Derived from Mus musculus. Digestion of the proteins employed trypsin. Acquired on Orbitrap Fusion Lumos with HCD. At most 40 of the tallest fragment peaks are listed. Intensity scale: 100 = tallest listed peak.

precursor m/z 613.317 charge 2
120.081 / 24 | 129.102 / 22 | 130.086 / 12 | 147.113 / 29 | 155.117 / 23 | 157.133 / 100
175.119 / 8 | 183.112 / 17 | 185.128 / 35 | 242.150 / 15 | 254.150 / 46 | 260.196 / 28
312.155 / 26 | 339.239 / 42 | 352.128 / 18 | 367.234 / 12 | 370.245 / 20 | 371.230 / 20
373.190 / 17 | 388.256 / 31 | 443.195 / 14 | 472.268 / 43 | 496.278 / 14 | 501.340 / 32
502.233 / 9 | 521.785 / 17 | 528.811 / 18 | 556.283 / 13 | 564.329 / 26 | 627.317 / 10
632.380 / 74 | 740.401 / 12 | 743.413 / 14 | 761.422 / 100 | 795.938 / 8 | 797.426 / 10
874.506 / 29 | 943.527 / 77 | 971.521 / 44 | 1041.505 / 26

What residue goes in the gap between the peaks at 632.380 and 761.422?
The step is 129.042; glutamate (E) has residue mass 129.043 and matches it.

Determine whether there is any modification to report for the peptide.
Yes. On the peptide: phosphorylation on S3.

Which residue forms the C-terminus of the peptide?
Lysine, symbol K.

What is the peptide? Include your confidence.
1. ALS[Phospho]LEMIQLK (firm)

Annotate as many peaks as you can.
129.102 (y1-H2O), 130.086 (y1-NH3), 147.113 (y1), 157.133 (a2), 185.128 (b2), 242.150 (int. IQ), 254.150 (b3-H3PO4), 260.196 (y2), 352.128 (b3), 367.234 (b4-H3PO4), 370.245 (y3-H2O), 371.230 (y3-NH3), 373.190 (int. MIQ), 388.256 (y3), 472.268 (y8-H3PO4^2), 496.278 (b5-H3PO4), 501.340 (y4), 502.233 (int. EMIQ), 528.811 (y9-H3PO4^2), 564.329 (p-H3PO4^2), 627.317 (b6-H3PO4), 632.380 (y5), 740.401 (b7-H3PO4), 743.413 (y6-H2O), 761.422 (y6), 874.506 (y7), 943.527 (y8-H3PO4), 1041.505 (y8)

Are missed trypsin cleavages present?
Count: 0.

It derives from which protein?
cGMP-dependent protein kinase 2 (Prkg2, Q61410), residues 429 to 438.

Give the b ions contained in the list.
b2 and b3.

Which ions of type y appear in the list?
y1, y2, y3, y4, y5, y6, y7 and y8.